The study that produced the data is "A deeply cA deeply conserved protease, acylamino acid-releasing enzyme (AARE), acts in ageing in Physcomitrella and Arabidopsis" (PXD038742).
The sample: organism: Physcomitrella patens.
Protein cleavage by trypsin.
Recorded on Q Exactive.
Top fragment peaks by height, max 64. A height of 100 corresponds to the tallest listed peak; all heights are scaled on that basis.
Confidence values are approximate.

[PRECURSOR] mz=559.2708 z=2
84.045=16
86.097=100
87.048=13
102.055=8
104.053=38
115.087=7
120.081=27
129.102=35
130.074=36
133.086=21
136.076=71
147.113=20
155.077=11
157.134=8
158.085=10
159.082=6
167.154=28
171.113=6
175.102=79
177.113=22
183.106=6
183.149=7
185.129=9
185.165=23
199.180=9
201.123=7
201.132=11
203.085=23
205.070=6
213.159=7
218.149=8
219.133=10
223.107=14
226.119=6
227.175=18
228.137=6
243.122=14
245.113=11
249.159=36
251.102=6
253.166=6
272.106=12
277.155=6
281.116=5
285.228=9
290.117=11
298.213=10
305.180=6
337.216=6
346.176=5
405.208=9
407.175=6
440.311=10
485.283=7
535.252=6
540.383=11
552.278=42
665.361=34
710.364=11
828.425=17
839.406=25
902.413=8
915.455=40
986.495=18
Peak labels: 405.208 y3 +TER, 552.278 y4 +F, 665.361 y5 +I, 828.425 y6 +Y, 915.455 y7 +S, 986.495 y8 +A, 203.085 b2 +MA, 290.117 b3 +S, 535.252 y4-NH3, 272.106 b3-H2O, 84.045 Imm-E-H2O, 86.097 Imm-L/I, 102.055 Imm-E, 104.053 Imm-M, 120.081 Imm-F, 136.076 Imm-Y
Candidate sequences:
* MASYIFTER (confidence 0.99)
Modified residues: none
Molecular formula: C50H76N12O15S
Calculated monoisotopic mass: 1116.5274 Da
Error: -0.3 ppm
Matched intensity: 42%
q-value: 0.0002
Observed mass: 1116.527 Da
Order not shown by the fragments: T7-R9